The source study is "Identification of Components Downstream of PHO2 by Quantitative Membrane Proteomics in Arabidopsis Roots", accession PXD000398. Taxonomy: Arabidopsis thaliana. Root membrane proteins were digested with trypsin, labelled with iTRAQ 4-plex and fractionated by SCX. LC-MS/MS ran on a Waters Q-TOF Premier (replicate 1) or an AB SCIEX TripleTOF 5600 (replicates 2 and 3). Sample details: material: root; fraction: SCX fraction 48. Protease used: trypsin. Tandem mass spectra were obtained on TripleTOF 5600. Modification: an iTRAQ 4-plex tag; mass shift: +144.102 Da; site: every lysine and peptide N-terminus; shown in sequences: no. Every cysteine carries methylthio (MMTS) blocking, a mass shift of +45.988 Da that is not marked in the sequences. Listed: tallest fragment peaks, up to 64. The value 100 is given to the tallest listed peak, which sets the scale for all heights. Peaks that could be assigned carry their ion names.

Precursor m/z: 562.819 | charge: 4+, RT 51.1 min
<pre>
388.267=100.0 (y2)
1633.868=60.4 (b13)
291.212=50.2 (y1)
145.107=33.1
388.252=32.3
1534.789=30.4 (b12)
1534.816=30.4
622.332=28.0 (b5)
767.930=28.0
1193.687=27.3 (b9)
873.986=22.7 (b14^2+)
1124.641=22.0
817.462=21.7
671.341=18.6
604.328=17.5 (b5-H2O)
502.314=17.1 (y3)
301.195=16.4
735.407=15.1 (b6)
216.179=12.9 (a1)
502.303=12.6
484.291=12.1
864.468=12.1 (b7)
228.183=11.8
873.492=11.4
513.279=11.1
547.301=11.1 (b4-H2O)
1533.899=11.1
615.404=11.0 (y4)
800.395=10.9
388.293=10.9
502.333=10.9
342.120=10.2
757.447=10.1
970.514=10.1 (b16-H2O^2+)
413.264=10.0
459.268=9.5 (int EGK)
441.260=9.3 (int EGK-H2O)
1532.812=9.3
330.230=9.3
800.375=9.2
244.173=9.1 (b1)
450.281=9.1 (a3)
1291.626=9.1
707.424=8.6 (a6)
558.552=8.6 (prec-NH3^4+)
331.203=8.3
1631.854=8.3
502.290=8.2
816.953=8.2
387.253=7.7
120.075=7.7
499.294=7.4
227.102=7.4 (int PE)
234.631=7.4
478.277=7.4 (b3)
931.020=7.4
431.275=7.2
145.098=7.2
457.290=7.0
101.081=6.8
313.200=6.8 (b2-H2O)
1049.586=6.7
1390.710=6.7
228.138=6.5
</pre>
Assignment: VSFSGIEGKPEDVLNPK
Confidence: very high, 99%
Close rivals: nothing close
PTMs: only the fixed ones
Theoretical neutral mass: 2247.2476 Da
Intensity explained: 51%
Bonds covered: 11 of 16
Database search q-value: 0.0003
Observed mass: 2247.247 Da
Order not shown by the fragments: S2-F3, S4-G5, G8-K9, P10-D12